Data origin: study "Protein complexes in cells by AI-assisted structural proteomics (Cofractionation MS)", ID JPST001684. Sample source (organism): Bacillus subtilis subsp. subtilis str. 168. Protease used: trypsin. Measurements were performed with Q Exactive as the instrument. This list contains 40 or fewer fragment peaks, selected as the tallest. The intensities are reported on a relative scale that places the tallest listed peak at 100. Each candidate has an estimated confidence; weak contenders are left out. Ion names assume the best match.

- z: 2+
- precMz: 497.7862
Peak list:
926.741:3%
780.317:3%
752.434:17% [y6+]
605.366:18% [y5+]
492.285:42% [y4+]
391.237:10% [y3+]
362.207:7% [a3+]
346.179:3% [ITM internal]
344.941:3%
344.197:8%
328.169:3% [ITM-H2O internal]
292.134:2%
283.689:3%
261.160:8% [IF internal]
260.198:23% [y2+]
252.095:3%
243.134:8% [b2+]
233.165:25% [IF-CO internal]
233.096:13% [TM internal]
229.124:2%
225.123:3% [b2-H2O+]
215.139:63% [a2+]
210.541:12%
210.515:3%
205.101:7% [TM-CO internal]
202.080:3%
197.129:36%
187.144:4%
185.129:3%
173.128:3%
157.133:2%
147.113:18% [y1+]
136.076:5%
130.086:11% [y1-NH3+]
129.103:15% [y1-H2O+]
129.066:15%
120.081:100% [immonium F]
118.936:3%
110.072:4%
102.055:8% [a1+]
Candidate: EIFITMLK (prob. 50%); or EIFLTMLK (prob. 50%)
Leucine and isoleucine cannot be told apart here.